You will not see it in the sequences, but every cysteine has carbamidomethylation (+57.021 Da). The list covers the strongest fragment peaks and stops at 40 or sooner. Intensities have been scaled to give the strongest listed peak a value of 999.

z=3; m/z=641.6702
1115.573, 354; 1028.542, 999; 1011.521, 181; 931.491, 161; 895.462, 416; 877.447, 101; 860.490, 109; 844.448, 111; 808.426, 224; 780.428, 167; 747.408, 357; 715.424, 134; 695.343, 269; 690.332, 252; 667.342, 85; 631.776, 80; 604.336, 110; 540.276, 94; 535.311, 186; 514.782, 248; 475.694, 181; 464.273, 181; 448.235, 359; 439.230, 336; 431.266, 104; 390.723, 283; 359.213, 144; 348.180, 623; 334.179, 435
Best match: GRLHACISPSENGLINGK
Chance of being right: 0.99
Elemental formula: C80H135N27O26S; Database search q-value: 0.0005; Observed mass: 1921.989 Da
Marked peaks:
431.266	y4
844.448	y8
931.491	y9
1028.542	y10
514.782	y10²⁺
1115.573	y11
464.273	b4
535.311	b5
695.343	b6
348.180	b6²⁺
808.426	b7
895.462	b8
448.235	b8²⁺
540.276	b10²⁺
690.332	b13²⁺
1011.521	y10-NH3
877.447	b8-H2O
439.230	b8-H2O²⁺
780.428	a7

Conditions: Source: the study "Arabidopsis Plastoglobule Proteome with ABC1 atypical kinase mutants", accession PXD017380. Source organism: Arabidopsis thaliana. The digesting enzyme was trypsin. Instrument | Q Exactive.